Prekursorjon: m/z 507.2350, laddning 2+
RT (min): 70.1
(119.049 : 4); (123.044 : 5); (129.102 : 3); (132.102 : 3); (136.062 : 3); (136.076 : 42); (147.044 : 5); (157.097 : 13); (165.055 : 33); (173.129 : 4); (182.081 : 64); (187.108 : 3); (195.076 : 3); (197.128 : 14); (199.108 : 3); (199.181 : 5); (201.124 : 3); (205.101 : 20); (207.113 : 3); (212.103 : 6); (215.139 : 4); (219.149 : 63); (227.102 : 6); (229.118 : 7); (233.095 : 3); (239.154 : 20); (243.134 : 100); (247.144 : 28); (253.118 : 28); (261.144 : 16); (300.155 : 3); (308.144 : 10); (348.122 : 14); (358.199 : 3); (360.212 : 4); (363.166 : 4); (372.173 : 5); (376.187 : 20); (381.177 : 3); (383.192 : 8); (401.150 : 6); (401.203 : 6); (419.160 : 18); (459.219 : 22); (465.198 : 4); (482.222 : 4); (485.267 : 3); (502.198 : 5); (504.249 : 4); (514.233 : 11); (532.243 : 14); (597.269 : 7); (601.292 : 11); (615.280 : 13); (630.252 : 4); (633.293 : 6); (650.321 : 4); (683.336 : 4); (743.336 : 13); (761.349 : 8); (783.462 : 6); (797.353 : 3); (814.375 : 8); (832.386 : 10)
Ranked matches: {"TMDALTQAY": "almost certain, 99%"}
Formula: C43H68N10O16S | Calculated mass: 1012.4535 Da | Error: +1.9 ppm | Cleavages seen: 7 of 8 | Protein match: CUGBP Elav-like family member 2 (CELF2, O95319) | Protein's organism: Homo sapiens | Measured neutral mass: 1012.455 Da | Order taken from the database: T1-M2
Fragment matches: 182.081 [y1] | 136.076 [Y immonium] | 253.118 [y2] | 205.101 [a2] | 419.160 [b4] | 532.243 [b5] | 348.122 [b3] | 743.336 [b7-H2O] | 615.280 [b6-H2O] | 514.233 [b5-H2O] | 832.386 [b8] | 814.375 [b8-H2O] | 761.349 [b7] | 401.203 [int(DALT)] | 401.150 [b4-H2O] | 633.293 [b6] | 504.249 [a5] | 363.166 [y3-H2O] | 482.222 [y4] | 465.198 [y4-NH3] | 233.095 [b2] | 300.155 [int(DAL)] | 381.177 [y3]

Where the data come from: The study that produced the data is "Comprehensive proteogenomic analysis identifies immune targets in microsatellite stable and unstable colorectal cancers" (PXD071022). Sample: Homo sapiens. Conditions of this sample: material: primary tumor tissue (colon); clinical group: colorectal signet ring cell carcinoma; extract: HLA class I peptides (W6/32 immunoprecipitation). The experiment did not involve protease digestion of the sample. Analysis was carried out on Orbitrap Ascend.